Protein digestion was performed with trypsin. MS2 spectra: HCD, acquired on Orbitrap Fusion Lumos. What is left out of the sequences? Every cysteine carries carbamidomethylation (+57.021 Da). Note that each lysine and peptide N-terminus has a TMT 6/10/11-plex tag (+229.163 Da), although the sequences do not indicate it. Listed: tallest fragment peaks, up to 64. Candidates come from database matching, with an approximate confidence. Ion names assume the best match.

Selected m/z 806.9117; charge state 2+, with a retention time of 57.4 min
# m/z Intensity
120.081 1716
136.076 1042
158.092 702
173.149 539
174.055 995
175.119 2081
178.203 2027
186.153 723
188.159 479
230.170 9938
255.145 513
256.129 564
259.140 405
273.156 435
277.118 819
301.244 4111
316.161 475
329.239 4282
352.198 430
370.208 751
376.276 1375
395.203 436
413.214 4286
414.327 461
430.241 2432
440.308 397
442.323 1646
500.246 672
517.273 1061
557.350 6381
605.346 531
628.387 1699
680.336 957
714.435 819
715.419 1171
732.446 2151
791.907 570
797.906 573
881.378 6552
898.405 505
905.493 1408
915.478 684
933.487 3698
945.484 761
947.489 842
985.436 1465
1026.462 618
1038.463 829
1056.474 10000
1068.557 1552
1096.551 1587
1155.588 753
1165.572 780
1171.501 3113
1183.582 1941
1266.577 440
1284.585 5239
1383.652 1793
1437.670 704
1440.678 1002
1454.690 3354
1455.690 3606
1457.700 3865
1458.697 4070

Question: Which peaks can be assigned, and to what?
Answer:
| m/z | ion |
|---|---|
| 175.12 | y1 |
| 430.24 | y4 |
| 517.27 | y5 |
| 680.34 | y6 |
| 898.41 | y7 |
| 985.44 | y8 |
| 1056.47 | y9 |
| 1171.50 | y10 |
| 1284.59 | y11 |
| 329.24 | b1 |
| 442.32 | b2 |
| 557.35 | b3 |
| 628.39 | b4 |
| 715.42 | b5 |
| 933.49 | b6 |
| 1096.55 | b7 |
| 1183.58 | b8 |
| 158.09 | y1-NH3 |
| 259.14 | y2-NH3 |
| 316.16 | y3-NH3 |
| 413.21 | y4-NH3 |
| 500.25 | y5-NH3 |
| 881.38 | y7-NH3 |
| 1038.46 | y9-H2O |
| 1266.58 | y11-H2O |
| 915.48 | b6-H2O |
| 1165.57 | b8-H2O |
| 301.24 | a1 |
| 414.33 | a2 |
| 905.49 | a6 |
| 1068.56 | a7 |
| 1155.59 | a8 |
| 797.91 | parent-H2O(2+) |
| 256.13 | int. PGT |
| 136.08 | imm(Y) |
| 230.17 | whole tag |

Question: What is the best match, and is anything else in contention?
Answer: VLDASW[Dioxidation]YSPGTR (confidence 0.90)

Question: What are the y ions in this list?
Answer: y1, y4, y5, y6, y7, y8, y9, y10 and y11.